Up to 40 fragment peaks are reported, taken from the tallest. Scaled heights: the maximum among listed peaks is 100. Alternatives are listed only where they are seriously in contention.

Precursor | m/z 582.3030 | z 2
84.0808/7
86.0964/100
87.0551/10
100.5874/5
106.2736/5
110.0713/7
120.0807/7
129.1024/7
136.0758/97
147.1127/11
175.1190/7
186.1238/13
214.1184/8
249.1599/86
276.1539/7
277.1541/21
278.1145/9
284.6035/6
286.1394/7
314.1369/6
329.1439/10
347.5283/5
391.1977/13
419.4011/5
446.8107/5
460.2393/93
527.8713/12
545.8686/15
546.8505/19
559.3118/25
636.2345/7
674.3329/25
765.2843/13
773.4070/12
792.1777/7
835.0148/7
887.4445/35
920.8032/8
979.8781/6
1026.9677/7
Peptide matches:
- LYNVDVPSEK (0.99)
Elemental formula: C52H82N12O18; Theoretical neutral mass: 1162.5870 Da; Mass error: +3.8 ppm; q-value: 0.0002; Residues the ladder does not order: L1-Y2, P7-S8
Interpreted peaks:
imm(K-NH3): 84.0808
imm(L/I): 86.0964
imm(N): 87.0551
y1-H2O: 129.1024
imm(Y): 136.0758
y1: 147.1127
internal NV-CO: 186.1238
internal NV: 214.1184
a2: 249.1599
y2: 276.1539
b2: 277.1541
internal YN: 278.1145
internal PSE: 314.1369
internal NVD: 329.1439
b3: 391.1977
y4: 460.2393
y5: 559.3118
y6: 674.3329
y7: 773.4070
y8: 887.4445

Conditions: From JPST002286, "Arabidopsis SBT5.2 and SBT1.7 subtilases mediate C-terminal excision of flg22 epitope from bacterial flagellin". The sample: organism: Arabidopsis thaliana; strain: Columbia; material: native 2D gel piece of submerged culture medium; genotype: wild type; medium: B5 liquid medium with 1% sucrose; extract: in-gel Lys-C/trypsin digest. Protease used: trypsin. The peptide ions were fragmented by HCD; the mass spectrometer was Q Exactive.